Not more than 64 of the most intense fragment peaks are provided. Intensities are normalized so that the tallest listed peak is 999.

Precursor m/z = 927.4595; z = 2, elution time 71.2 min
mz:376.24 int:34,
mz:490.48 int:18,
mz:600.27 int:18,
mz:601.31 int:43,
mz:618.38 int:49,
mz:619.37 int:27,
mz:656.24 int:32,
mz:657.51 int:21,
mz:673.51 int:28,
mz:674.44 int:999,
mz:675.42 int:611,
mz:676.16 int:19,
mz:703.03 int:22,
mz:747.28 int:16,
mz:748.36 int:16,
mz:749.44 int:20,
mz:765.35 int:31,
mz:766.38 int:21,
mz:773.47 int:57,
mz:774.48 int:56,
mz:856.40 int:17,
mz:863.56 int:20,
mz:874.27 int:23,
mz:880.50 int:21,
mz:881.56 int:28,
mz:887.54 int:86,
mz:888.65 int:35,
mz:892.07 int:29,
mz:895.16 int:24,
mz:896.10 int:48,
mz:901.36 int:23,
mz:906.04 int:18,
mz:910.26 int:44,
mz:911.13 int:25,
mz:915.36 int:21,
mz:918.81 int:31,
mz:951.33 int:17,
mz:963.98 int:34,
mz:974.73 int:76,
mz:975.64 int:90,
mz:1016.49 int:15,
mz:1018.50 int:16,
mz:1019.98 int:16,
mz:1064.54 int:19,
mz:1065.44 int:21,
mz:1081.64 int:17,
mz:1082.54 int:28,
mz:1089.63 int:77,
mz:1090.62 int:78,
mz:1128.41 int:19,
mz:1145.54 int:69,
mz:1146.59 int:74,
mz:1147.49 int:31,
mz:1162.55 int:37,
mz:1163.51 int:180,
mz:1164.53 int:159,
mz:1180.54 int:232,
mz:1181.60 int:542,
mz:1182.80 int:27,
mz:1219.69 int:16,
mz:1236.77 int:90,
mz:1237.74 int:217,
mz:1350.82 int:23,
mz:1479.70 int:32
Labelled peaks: {"y1 +K[TMT6plex]": 376.24, "y4 +PSN": 674.44, "y5 +V": 773.47, "y6 +N": 887.54, "y8 +DS": 1089.63, "y9 +F": 1236.77, "b6": 618.38, "b7 +F": 765.35, "b8 +D": 880.50, "b11 +SNV": 1180.54, "b6-18": 600.27, "b6-17": 601.31, "b7-17": 748.36, "b11-18": 1162.55, "b11-17": 1163.51, "y6 M+1": 888.65, "b11-17 M+1": 1164.53}
ID: SSDTNIFDSNVPSNK[TMT6plex], probability 0.99
Mods: a TMT 6/10/11-plex tag on K15
Molecular formula: C75[13C]4H125N20[15N]O30
Precursor error: +2.1 ppm
Intensity explained: 44%
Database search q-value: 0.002
Protein: Zinc finger CCCH domain-containing protein 14 (ZC3H14, Q6PJT7)
Species: Homo sapiens

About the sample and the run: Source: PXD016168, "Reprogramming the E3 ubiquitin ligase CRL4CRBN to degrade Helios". Taxonomy: Homo sapiens. Proteins were subjected to digestion with trypsin. The instrument in this experiment was Orbitrap Fusion Lumos; ions were fragmented by CID. The fragment scans are low resolution (about ±0.5 m/z).